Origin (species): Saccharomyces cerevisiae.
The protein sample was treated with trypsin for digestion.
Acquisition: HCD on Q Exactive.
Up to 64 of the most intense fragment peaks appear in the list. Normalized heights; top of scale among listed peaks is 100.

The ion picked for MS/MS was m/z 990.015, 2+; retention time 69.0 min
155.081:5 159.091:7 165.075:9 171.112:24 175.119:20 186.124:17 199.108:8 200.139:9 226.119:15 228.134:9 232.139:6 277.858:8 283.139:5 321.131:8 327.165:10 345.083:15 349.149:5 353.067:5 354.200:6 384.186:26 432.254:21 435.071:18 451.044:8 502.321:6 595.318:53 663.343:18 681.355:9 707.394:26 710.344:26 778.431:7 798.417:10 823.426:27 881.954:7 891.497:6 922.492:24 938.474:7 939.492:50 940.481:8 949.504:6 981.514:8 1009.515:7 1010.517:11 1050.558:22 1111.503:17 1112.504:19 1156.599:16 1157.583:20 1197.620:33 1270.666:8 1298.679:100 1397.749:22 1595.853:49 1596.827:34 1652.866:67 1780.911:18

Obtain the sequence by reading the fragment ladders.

At charge 2+, a precursor m/z of 990.015 gives a neutral mass of 1978.015 Da.

y ladder as read from the C-terminus, with water plus a proton (19.018) as the base:
y1 175.119: +156.101 = R
y2 232.139: +57.020 = G
y4 432.254: +200.115 = a gap that could be L/I + S, or T + V
y5 595.318: +163.064 = Y
y6 710.344: +115.026 = D
y7 823.426: +113.082 = L/I
y8 922.492: +99.066 = V
y9 1050.558: +128.066 = Q
y10 1197.620: +147.062 = F
y11 1298.679: +101.059 = T
y12 1397.749: +99.070 = V
y14 1595.853: +198.104 = a gap that could be P + T
y15 1652.866: +57.013 = G
y16 1780.911: +128.045 = Q
Remaining mass between the last y ion and MH+: 198.11 = a gap that could be P + T

b ladder as read from the N-terminus, with a proton (1.007) as the base:
b2 199.108: +198.101 = a gap that could be P + T
b3 327.165: +128.057 = Q
b4 384.186: +57.021 = G
b? 681.355: +297.169 = an unread stretch
b? 1156.599: +475.244 = an unread stretch

The steps fix <198.101>QG<198.104>VTFQVLDY<200.115>GR, where a mass stands for residues that they leave open. Each L may be isoleucine.

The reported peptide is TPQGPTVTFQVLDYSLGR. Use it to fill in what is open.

Gap 198.101 -> TP (198.100)
Gap 198.104 -> PT (198.100)
Gap 200.115 -> SL (200.116)
The peptide's calculated mass is 1978.016 Da.

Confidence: very high
Fragment ions:
* 1298.679 = y11
* 1652.866 = y15
* 595.318 = y5
* 939.492 = y17 2+
* 1595.853 = y14
* 1197.620 = y10
* 823.426 = y7
* 710.344 = y6
* 384.186 = b4
* 171.112 = a2
* 922.492 = y8
* 1050.558 = y9
* 1397.749 = y12
* 432.254 = y4
* 175.119 = y1
* 1780.911 = y16
* 663.343 = b7-H2O
* 1156.599 = b11
* 226.119 = internal PQ
* 798.417 = y14 2+
* 327.165 = b3
* 200.139 = internal QV-CO
* 228.134 = internal QV
* 681.355 = b7
* 199.108 = b2
* 981.514 = p-NH3 2+
* 881.954 = y16-H2O 2+
* 232.139 = y2
* 283.139 = internal PQG
* 155.081 = internal GP